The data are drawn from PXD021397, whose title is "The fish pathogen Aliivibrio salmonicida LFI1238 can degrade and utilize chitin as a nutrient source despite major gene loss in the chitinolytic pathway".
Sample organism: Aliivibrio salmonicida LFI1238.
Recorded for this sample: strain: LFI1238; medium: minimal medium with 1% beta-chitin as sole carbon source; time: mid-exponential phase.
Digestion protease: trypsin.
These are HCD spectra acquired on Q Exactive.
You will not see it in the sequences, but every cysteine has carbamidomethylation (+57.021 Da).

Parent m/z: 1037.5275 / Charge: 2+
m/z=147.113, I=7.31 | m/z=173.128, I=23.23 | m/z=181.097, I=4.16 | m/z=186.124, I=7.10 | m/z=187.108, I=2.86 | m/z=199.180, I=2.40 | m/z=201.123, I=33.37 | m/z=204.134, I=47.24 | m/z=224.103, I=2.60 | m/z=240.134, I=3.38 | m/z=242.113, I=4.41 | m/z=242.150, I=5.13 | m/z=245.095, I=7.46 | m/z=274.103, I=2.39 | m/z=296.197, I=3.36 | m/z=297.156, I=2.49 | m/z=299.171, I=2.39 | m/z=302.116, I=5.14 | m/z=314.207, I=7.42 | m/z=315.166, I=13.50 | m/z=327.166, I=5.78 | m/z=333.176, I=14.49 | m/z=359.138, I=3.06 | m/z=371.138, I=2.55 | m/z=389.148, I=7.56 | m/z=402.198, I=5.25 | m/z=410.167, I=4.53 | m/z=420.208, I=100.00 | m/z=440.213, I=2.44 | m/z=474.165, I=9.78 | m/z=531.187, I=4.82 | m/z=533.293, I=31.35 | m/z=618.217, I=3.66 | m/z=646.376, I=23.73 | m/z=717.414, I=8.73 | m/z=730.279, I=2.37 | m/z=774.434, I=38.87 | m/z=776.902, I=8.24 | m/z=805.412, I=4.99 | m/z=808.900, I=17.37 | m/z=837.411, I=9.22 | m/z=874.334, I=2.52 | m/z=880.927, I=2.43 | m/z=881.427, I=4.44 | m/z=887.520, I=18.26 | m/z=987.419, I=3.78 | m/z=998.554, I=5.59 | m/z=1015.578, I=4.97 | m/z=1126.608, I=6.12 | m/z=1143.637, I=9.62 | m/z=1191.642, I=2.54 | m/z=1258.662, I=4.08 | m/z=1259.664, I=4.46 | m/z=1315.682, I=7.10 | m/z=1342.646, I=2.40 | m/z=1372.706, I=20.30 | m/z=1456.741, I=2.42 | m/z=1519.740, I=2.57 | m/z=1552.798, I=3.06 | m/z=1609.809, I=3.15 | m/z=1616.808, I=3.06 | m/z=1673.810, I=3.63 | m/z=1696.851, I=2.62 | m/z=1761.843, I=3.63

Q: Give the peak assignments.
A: y_1 at 147.113, a_2 at 173.128, y_2-H2O at 186.124, y_2-NH3 at 187.108, b_2 at 201.123, y_2 at 204.134, internal SGP-H2O at 224.103, internal SGP at 242.113, internal QL at 242.150, internal PM[Oxidation] at 245.095, internal SEG at 274.103, b_3-H2O at 296.197, internal QLG at 299.171, internal GPM[Oxidation] at 302.116, b_3 at 314.207, y_3-H2O at 315.166, y_3 at 333.176, internal GPM[Oxidation]G at 359.138, internal SGPM[Oxidation] at 389.148, y_4-H2O at 402.198, y_4 at 420.208, internal PM[Oxidation]GGD at 474.165, y_5 at 533.293, y_6 at 646.376, y_7 at 717.414, y_8 at 774.434, y_16-CH4SO++ at 776.902, y_17-CH4SO++ at 805.412, y_16++ at 808.900, y_17++ at 837.411, y_18++ at 880.927, y_18++ 13C at 881.427, y_9 at 887.520, y_10-NH3 at 998.554, y_10 at 1015.578, y_11-NH3 at 1126.608, y_11 at 1143.637, y_12 at 1258.662, y_12 13C at 1259.664, y_13 at 1315.682, y_14 at 1372.706, y_15 at 1519.740, y_16-CH4SO at 1552.798, y_17-CH4SO at 1609.809, y_16 at 1616.808, y_17 at 1673.810, y_18-CH4SO at 1696.851

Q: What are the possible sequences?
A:
1) SLLSGPM[Oxidation]GGDQQLGALISEGK (99%)

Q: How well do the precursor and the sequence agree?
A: The computed m/z is 1037.5279; the error is therefore -0.4 ppm.

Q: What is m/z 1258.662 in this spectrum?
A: That peak, m/z 1258.662, is y_12: the last 12 residues (DQQLGALISEGK), charge 1+.